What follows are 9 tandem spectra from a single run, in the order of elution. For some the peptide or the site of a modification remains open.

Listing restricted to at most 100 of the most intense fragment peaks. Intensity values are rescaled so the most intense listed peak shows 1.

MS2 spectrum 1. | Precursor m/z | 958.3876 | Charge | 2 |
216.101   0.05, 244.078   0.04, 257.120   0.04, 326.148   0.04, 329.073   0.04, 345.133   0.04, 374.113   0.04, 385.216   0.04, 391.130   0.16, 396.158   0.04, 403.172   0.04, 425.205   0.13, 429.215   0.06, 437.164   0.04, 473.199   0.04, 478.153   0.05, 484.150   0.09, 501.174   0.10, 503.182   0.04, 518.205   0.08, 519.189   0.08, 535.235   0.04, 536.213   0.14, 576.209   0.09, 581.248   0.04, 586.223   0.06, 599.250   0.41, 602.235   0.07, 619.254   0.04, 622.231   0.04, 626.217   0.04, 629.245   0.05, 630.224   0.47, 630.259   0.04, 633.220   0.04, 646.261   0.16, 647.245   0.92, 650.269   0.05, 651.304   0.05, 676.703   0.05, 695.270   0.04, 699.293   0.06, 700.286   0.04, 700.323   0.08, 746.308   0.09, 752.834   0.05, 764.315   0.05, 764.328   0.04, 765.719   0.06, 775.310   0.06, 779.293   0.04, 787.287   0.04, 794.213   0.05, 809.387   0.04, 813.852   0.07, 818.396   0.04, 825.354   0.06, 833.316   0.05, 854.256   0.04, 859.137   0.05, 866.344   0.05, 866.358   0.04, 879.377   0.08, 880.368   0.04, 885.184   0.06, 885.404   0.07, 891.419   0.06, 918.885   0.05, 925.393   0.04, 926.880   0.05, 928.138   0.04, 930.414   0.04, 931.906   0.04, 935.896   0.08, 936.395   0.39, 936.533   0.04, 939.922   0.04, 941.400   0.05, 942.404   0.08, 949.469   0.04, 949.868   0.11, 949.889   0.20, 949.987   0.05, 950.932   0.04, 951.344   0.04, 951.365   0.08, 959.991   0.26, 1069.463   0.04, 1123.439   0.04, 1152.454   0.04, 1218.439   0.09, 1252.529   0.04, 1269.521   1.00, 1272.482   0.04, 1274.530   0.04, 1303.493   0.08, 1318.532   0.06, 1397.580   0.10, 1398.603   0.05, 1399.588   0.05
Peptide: C[Propionamide]N[Deamidated]TQQPGC[Propionamide]ENVC[Propionamide]YDK (0.99)
Molecular formula: C76H118N22O30S3
Calculated mass: 1914.7546 Da
Precursor mass error: +3.1 ppm
Intensity explained: 44%
Protein match: Gap junction alpha-1 protein (GJA1, P17302)
Measured neutral mass: 1914.761 Da
Peaks accounted for:
  425.205 y3
  599.250 y4
  941.400 y7
  1269.521 y10
  1397.580 y11
  699.293 y11++
  813.852 y13++
  391.130 b3
  519.189 b4
  647.245 b5
  1218.439 b10
  581.248 y4-H2O
  501.174 b4-H2O
  629.245 b5-H2O
  630.224 b5-NH3
  619.254 a5
  949.868 p-NH3++
  473.199 int(N[Deamidated]TQQ)

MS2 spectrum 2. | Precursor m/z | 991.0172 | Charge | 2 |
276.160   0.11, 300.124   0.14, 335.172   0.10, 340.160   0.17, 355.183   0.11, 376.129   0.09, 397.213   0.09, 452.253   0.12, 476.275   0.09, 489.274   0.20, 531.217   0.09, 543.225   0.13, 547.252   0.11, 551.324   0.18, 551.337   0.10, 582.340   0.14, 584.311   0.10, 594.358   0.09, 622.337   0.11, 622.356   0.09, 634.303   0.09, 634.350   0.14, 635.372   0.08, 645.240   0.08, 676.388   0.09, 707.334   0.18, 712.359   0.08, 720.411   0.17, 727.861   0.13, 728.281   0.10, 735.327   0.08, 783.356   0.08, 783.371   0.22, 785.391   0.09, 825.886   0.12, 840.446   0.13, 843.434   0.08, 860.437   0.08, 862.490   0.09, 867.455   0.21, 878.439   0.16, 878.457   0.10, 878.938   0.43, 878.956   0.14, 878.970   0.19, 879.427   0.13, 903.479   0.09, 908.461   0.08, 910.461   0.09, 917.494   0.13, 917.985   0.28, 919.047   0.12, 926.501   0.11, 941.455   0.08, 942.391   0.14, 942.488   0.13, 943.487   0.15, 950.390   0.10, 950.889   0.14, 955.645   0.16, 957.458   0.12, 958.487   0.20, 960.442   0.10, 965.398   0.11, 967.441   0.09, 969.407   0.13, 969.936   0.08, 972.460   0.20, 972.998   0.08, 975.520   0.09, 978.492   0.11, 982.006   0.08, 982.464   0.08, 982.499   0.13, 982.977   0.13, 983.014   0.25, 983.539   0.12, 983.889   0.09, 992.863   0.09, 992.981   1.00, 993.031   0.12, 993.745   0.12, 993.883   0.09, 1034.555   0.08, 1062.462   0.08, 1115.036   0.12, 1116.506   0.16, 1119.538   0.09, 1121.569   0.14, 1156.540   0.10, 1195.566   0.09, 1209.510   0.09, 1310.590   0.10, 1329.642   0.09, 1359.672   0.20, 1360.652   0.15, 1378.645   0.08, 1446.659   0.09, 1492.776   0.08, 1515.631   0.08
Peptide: PKPVEAPAANSDQTVTVKE (0.90)
Molecular formula: C85H141N23O31
Calculated mass: 1980.0164 Da
Precursor mass error: +1.7 ppm
Intensity explained: 15%
Protein match: Brain acid soluble protein 1 (BASP1, P80723)
Measured neutral mass: 1980.020 Da
Peaks accounted for:
  276.160 y2
  476.275 y4
  676.388 y6
  1359.672 y13
  878.439 y17++
  942.488 y18++
  551.324 b5
  622.356 b6
  975.520 b10
  917.494 b18++
  707.334 y14-NH3++
  958.487 b10-NH3
  594.358 a6
  982.006 p-H2O++
  982.499 p-NH3++

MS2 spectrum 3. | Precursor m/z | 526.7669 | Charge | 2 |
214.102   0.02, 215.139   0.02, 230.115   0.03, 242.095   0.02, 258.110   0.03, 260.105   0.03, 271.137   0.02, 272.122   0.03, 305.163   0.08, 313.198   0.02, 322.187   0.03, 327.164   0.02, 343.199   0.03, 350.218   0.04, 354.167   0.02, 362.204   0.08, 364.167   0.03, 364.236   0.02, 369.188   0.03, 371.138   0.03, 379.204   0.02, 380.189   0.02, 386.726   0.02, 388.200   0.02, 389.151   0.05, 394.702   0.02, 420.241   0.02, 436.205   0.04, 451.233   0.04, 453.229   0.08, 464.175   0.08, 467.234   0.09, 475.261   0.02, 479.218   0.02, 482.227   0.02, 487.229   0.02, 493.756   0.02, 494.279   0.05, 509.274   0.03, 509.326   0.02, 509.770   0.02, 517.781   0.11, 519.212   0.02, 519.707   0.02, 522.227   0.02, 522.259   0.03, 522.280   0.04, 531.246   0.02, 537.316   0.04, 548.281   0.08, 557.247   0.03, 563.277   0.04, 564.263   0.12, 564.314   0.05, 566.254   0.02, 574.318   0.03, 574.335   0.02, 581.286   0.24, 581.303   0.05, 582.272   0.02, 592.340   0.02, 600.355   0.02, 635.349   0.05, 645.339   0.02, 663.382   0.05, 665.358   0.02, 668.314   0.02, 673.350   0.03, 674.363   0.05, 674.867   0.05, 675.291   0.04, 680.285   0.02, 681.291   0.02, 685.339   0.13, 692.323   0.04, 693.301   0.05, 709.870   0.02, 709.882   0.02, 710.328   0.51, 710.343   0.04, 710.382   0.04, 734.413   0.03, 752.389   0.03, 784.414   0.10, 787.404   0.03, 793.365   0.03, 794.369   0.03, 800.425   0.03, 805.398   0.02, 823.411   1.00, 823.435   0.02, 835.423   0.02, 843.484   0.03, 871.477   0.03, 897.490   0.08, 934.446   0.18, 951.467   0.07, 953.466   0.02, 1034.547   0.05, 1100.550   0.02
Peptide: TQLEQMFR (0.99)
Molecular formula: C45H73N13O14S
Calculated mass: 1051.5121 Da
Precursor mass error: +6.8 ppm
Intensity explained: 51%
Protein match: Ribosome maturation protein SBDS (SBDS, Q9Y3A5)
Measured neutral mass: 1051.519 Da
Peaks accounted for:
  322.187 y2
  453.229 y3
  581.286 y4
  710.328 y5
  823.411 y6
  951.467 y7
  230.115 b2
  343.199 b3
  305.163 y2-NH3
  436.205 y3-NH3
  563.277 y4-H2O
  564.263 y4-NH3
  692.323 y5-H2O
  693.301 y5-NH3
  805.398 y6-H2O
  934.446 y7-NH3
  467.234 y7-H2O++
  258.110 int(EQ)
  260.105 int(QM)
  371.138 int(EQM-H2O)
  389.151 int(EQM)

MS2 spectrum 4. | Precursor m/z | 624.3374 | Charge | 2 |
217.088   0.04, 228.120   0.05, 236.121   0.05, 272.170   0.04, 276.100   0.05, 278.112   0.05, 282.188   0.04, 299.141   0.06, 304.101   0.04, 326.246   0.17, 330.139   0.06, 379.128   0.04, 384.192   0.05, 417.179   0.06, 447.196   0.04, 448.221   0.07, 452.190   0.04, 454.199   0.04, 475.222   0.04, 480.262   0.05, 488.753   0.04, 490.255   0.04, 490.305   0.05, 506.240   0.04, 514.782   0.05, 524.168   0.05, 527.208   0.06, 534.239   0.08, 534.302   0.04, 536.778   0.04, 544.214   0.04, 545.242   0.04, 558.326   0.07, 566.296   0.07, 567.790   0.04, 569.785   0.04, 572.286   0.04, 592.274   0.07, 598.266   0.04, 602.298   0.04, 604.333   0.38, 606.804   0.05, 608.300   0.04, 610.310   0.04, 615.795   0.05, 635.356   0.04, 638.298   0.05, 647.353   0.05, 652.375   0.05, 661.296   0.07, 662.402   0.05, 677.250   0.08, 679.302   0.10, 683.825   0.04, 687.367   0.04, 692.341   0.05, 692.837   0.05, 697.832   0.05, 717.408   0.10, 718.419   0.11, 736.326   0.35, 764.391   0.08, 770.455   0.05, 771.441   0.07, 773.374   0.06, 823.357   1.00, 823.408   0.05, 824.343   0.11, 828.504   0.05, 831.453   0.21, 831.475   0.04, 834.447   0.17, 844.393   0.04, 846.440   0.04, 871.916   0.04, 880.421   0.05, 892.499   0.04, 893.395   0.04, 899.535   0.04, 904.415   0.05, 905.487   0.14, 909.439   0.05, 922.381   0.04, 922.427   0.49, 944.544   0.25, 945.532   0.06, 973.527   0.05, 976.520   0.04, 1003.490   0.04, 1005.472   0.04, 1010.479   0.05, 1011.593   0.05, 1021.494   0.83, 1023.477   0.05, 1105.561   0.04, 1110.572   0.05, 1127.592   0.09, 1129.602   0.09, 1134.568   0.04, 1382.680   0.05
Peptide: IIVVSGSSGWDK (0.99)
Molecular formula: C56H90N14O18
Calculated mass: 1246.6558 Da
Precursor mass error: +3.6 ppm
Intensity explained: 39%
Protein match: Histamine N-methyltransferase (HNMT, P50135)
Measured neutral mass: 1246.660 Da
Peaks accounted for:
  448.221 y3
  592.274 y5
  679.302 y6
  736.326 y7
  823.357 y8
  922.427 y9
  1021.494 y10
  1134.568 y11
  567.790 y11++
  326.246 b3
  661.296 y6-H2O
  904.415 y9-H2O
  1003.490 y10-H2O

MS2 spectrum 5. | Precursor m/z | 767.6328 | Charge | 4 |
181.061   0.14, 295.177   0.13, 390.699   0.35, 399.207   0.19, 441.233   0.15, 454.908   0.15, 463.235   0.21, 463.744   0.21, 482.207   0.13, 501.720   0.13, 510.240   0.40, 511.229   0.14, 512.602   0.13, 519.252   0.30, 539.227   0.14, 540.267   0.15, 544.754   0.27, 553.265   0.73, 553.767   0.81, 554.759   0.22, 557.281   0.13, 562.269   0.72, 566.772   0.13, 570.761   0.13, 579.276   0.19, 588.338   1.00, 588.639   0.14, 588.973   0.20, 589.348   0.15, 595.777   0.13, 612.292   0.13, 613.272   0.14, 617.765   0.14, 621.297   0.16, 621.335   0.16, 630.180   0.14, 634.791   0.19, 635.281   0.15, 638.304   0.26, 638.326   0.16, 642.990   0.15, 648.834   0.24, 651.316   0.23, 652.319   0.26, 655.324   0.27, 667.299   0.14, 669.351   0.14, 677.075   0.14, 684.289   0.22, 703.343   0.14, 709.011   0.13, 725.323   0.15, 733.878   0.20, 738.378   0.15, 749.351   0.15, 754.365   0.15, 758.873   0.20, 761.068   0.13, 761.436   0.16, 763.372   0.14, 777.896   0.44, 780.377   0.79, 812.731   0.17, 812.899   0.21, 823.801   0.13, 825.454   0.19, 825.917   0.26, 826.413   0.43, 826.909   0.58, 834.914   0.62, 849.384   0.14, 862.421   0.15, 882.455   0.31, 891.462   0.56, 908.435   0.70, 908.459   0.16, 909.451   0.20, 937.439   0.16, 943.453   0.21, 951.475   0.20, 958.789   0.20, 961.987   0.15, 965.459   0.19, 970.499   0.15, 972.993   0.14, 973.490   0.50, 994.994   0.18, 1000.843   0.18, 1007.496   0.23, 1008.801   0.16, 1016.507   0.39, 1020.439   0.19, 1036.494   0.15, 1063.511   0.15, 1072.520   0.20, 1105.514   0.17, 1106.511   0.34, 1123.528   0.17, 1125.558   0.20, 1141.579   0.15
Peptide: AAVSHWQQQSYLDSGIHSGATT[Dehydrated]TAPSLSGK (0.10) / AAVSHWQQQSYLDSGIHSGATTT[Dehydrated]APSLSGK (0.10) / AAVSHWQQQSYLDSGIHSGAT[Dehydrated]TTAPSLSGK (0.05) / AAVSHWQQQSYLDSGIHS[Dehydrated]GATTTAPSLSGK (0.05)
The site of the modification is ambiguous.
Measured neutral mass: 3066.502 Da
Peaks accounted for, taking the likeliest candidate:
  588.338 y6
  648.834 y14++
  733.878 y16++
  834.914 y18++
  891.462 y19++
  972.993 y20++
  1016.507 y21++
  763.372 y23+++
  652.319 b6
  780.377 b7
  390.699 b7++
  908.435 b8
  1036.494 b9
  1123.528 b10
  562.269 b10++
  825.454 y9-H2O
  463.744 y10-H2O++
  1141.579 y13-H2O
  825.917 y18-H2O++
  826.413 y18-NH3++
  882.455 y19-H2O++
  1007.496 y21-H2O++
  510.240 b9-NH3++
  1105.514 b10-H2O
  1106.511 b10-NH3
  553.265 b10-H2O++
  634.791 b11-H2O++
  635.281 b11-NH3++
  749.351 b13-NH3++
  553.767 b10-H2O++ M+1
  826.909 y18-NH3++ M+1

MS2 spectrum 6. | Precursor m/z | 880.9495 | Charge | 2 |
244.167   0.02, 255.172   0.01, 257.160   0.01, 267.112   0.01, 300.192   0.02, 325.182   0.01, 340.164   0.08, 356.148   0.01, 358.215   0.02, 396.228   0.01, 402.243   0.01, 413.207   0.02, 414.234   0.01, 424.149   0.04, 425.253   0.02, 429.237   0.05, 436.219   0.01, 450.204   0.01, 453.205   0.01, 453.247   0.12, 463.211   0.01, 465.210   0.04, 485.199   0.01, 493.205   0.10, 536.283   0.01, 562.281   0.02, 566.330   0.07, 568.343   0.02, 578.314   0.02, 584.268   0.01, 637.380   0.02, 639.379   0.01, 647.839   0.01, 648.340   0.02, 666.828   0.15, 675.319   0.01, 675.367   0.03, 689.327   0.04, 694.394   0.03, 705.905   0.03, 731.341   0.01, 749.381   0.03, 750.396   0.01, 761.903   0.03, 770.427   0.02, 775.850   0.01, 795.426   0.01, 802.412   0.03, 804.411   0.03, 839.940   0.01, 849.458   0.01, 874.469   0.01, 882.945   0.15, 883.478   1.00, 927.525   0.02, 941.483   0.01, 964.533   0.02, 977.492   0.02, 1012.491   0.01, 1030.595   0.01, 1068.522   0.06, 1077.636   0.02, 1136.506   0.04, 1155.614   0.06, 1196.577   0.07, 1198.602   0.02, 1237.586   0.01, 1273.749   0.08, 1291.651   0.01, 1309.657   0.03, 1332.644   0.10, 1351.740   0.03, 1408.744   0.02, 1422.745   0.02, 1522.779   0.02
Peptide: SVLEPGNSEVSLVC[Propionamide]EK (0.55)
Measured neutral mass: 1759.884 Da
Peaks accounted for:
  450.204 y3
  749.381 y6
  977.492 y8
  1332.644 y12
  666.828 y12++
  731.341 y13++
  300.192 b3
  429.237 b4
  1012.491 b10

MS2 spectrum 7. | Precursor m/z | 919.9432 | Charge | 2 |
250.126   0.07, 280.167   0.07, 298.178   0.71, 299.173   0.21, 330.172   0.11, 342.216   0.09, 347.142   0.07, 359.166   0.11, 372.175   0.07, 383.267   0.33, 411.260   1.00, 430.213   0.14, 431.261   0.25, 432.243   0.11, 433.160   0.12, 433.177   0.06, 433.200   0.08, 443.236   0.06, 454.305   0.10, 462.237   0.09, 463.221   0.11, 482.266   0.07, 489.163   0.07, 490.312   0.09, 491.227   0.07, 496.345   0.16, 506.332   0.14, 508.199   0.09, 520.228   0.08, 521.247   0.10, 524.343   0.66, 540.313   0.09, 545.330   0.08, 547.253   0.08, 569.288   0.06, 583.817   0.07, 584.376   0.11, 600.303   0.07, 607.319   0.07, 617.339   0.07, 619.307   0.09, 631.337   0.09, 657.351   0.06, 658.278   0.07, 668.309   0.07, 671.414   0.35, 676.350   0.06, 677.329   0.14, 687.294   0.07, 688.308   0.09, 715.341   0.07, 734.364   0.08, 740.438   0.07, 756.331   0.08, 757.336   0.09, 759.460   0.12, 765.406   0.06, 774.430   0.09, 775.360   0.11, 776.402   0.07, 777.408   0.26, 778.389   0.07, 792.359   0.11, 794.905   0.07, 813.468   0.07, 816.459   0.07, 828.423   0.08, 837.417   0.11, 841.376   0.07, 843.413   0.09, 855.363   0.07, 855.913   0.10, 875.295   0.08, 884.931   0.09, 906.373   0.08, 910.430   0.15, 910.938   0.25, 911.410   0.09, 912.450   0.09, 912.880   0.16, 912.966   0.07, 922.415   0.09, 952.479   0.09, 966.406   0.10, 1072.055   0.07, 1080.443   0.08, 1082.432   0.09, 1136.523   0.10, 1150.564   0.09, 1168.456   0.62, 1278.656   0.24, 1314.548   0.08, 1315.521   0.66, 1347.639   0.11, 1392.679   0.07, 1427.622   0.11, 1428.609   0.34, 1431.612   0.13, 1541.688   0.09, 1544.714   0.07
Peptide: SPLIIFSDC[Propionamide]DMN[Deamidated]NAVK (0.80) / SPLIIFSDC[Propionamide]DMNN[Deamidated]AVK (0.15)
The site of the modification is ambiguous.
Protein match: 4-trimethylaminobutyraldehyde dehydrogenase (ALDH9A1, P49189)
Measured neutral mass: 1837.872 Da
Peaks accounted for, taking the likeliest candidate:
  431.261 y4
  677.329 y6
  792.359 y7
  966.406 y8
  1168.456 y10
  1315.521 y11
  658.278 y11++
  1428.609 y12
  1541.688 y13
  298.178 b3
  411.260 b4
  524.343 b5
  671.414 b6
  280.167 b3-H2O
  506.332 b5-H2O
  740.438 b7-H2O
  383.267 a4
  910.938 p-H2O++
  911.410 p-NH3++
  463.221 int(IFSD)

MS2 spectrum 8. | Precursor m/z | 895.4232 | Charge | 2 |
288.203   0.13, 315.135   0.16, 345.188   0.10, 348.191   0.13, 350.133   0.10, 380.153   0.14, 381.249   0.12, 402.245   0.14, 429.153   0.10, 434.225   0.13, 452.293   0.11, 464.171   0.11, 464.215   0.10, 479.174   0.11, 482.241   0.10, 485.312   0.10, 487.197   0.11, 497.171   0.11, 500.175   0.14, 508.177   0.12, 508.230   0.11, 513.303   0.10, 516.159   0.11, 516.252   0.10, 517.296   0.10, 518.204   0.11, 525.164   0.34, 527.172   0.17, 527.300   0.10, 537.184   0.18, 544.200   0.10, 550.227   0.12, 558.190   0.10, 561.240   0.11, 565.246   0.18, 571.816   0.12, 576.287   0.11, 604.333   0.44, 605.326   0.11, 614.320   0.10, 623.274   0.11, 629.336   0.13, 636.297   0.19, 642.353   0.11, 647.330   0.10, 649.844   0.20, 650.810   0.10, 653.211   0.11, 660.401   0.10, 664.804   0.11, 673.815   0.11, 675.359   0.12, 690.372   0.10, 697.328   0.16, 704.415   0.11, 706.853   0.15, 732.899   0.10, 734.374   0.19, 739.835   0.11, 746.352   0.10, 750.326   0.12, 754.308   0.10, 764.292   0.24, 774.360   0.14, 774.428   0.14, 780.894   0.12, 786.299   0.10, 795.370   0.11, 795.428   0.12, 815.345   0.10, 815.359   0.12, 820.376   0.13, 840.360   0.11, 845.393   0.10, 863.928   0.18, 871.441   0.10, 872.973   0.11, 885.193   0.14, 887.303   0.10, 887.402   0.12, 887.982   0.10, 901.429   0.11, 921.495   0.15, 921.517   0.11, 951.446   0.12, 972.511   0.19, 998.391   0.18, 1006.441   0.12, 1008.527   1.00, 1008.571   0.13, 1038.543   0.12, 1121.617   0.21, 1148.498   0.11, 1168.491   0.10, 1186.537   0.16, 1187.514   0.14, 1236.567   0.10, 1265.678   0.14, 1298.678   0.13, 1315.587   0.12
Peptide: N[Deamidated]DFM[Oxidation]GSLSFGISELQK (0.98)
Molecular formula: C78H120N18O28S
Calculated mass: 1788.8240 Da
Precursor mass error: +4.4 ppm
Intensity explained: 26%
Protein match: Protein kinase C beta type (PRKCB, P05771)
Measured neutral mass: 1788.832 Da
Peaks accounted for:
  517.296 y4
  604.333 y5
  774.428 y7
  921.495 y8
  1008.527 y9
  1121.617 y10
  1265.678 y12
  706.853 y13++
  525.164 b4
  764.292 b7-H2O
  998.391 b9-H2O
  1168.491 b11-H2O
  350.133 a3
  497.171 a4
  348.191 int(LSF)

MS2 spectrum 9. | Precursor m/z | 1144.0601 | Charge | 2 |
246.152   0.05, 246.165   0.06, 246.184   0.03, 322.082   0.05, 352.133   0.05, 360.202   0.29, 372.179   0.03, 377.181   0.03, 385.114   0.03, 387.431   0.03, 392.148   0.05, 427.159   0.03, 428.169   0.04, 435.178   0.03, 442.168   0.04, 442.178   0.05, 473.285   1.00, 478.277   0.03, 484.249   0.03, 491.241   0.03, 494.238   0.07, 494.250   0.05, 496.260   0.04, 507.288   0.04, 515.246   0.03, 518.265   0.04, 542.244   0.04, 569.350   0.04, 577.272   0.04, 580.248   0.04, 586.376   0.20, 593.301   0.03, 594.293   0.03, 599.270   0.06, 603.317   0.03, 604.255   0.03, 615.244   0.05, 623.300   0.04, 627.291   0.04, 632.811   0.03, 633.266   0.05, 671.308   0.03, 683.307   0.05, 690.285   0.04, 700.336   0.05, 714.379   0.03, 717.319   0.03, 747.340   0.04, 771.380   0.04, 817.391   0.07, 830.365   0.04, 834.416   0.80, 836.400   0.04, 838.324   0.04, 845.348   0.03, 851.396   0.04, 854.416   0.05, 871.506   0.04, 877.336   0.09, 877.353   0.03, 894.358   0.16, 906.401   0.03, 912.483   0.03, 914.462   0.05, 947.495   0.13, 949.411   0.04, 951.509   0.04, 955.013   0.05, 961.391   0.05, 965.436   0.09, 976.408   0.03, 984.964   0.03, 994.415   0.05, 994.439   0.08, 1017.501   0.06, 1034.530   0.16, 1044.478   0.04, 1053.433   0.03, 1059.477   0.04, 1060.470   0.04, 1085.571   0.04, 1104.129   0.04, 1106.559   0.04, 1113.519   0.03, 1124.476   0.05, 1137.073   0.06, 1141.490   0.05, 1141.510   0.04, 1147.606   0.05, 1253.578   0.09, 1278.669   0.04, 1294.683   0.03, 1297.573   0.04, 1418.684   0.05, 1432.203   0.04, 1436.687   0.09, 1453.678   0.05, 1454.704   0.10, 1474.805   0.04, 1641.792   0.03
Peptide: GMYGIENEVFLSLPC[Trioxidation]ILNAR (0.85)
Molecular formula: C100H159N25O32S2
Calculated mass: 2286.1024 Da
Precursor mass error: +1.4 ppm
Intensity explained: 52%
Protein match: L-lactate dehydrogenase B chain (LDHB, P07195)
Measured neutral mass: 2286.106 Da
Peaks accounted for:
  246.152 y2
  360.202 y3
  473.285 y4
  586.376 y5
  834.416 y7
  947.495 y8
  1034.530 y9
  1147.606 y10
  1294.683 y11
  352.133 b3
  894.358 b8
  1253.578 b11
  1453.678 b13
  569.350 y5-NH3
  817.391 y7-NH3
  1017.501 y9-NH3
  1106.559 y19-H2O++
  633.266 b6-H2O
  877.336 b8-NH3
  976.408 b9-NH3
  1436.687 b13-NH3

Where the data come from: The specimen is from Homo sapiens. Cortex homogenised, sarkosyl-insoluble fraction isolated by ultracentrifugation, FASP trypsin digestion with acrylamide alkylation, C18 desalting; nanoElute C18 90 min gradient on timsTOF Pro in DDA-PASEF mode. Recorded for this sample: material: cerebral cortex; clinical group: Alzheimer disease; extract: sarkosyl-insoluble fraction. Proteolytic enzyme: trypsin. Note that the instrument was timsTOF Pro.